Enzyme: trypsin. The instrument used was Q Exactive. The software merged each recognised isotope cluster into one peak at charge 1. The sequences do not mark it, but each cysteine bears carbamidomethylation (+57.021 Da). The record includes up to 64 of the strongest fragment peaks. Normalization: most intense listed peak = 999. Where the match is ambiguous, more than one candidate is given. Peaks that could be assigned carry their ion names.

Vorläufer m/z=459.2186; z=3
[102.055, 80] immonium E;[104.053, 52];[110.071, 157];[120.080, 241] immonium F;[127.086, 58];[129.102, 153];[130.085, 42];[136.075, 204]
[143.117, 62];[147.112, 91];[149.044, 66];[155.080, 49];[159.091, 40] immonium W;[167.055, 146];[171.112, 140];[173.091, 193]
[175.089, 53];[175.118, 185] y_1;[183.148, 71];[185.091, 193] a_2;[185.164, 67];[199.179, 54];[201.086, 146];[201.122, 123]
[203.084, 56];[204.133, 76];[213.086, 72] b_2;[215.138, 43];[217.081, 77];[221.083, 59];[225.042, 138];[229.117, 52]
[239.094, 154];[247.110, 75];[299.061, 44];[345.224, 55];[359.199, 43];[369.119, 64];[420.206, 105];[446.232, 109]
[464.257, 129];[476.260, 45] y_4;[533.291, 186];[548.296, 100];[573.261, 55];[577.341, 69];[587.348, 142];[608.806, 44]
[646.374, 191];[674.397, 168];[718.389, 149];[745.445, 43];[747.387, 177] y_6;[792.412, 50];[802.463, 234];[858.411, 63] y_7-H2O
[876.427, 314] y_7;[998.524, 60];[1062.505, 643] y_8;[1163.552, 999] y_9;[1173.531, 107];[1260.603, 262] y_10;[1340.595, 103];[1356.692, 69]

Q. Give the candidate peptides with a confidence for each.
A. DPTWEDRFPGR (firm)

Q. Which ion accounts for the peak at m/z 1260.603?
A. That's y_10 at m/z 1260.603, in other words the last 10 residues (PTWEDRFPGR), charge 1+.

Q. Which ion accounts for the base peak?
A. The annotation at m/z 1163.552 is y_9, which stands for the last 9 residues (TWEDRFPGR), charge 1+.